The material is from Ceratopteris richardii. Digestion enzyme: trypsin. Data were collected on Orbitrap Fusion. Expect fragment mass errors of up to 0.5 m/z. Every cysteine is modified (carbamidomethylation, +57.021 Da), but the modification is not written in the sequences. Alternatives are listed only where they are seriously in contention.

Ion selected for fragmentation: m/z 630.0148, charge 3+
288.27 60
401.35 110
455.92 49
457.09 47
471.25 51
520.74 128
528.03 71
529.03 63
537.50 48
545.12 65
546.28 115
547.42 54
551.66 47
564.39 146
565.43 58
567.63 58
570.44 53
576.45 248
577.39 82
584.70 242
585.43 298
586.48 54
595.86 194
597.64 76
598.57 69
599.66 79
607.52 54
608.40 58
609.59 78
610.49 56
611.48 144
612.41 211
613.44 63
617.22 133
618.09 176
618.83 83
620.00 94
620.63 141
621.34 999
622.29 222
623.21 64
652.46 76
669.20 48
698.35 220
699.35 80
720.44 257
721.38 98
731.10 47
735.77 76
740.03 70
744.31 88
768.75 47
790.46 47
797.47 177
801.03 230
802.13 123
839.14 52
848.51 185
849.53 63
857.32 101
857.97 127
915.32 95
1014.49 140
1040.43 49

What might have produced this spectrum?
KNNEVIVNEQVGYLLR
Posterior probability: 99%

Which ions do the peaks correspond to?
- 288.27: y2
- 401.35: y3
- 520.74: b9²⁺
- 546.28: y9²⁺ or y4-H2O
- 564.39: y4
- 565.43: y4 iso1
- 584.70: b10²⁺
- 595.86: y10²⁺
- 621.34: y5
- 622.29: y5 iso1
- 652.46: y11²⁺
- 698.35: b6
- 699.35: b6 iso1
- 720.44: y6
- 721.38: y6 iso1
- 744.31: b13²⁺
- 797.47: b7
- 801.03: b14²⁺
- 848.51: y7
- 849.53: y7 iso1

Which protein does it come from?
Glutathione synthetase (KP509_12G085000, A0A8T2TRH1), residues 495 to 510.

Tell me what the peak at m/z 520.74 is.
The peak at m/z 520.74 is assigned to b9²⁺, which represents the first 9 residues (KNNEVIVNE), charge 2+.

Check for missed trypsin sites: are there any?
The peptide has 1, after K1.